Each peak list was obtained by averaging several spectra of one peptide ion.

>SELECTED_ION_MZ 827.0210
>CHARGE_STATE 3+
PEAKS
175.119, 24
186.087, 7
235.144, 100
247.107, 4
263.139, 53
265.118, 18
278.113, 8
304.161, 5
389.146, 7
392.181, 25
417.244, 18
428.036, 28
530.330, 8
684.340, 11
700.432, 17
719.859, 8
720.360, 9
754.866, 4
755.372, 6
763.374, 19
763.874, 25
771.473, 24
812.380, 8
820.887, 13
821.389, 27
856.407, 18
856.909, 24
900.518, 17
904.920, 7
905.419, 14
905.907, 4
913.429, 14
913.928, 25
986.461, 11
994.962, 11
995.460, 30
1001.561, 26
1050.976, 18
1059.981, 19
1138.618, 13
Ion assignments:
* 175.119 = y1 +R
* 304.161 = y2 +E
* 417.244 = y3 +L
* 530.330 = y4 +I
* 700.432 = y6 +GL
* 771.473 = y7 +A
* 900.518 = y8 +E
* 1001.561 = y9 +T
* 1138.618 = y10 +H
* 263.139 = b2 +VY
* 392.181 = b3 +E
* 684.340 = y12-H3PO4++
* 719.859 = y13-H3PO4++
* 763.374 = y14-H3PO4++
* 820.887 = y15-H3PO4++
* 856.407 = y16-H3PO4++
* 913.928 = y17-H3PO4++
* 995.460 = y18-H3PO4++
* 1059.981 = y19-H3PO4++
* 235.144 = a2
* 720.360 = y13-H3PO4++ isotope
* 763.874 = y14-H3PO4++ isotope
* 856.909 = y16-H3PO4++ isotope
Top hit: VYEYN[Deamidated]ADSAS[Phospho]C[Carbamidomethyl]HTEAGLILER, fairly high, 95%; VYEYN[Deamidated]ADS[Phospho]ASC[Carbamidomethyl]HTEAGLILER, very low, 5%
Modified residues: deamidation on N5, phosphorylation on S10 and carbamidomethylation on C11
Elemental formula: C102H156N27O41PS
Theoretical neutral mass: 2478.0410 Da
Matched intensity: 73%
Cleavages seen: 11 of 20
Organism: Escherichia coli

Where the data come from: Organism: Escherichia coli. Fragmentation technique: HCD.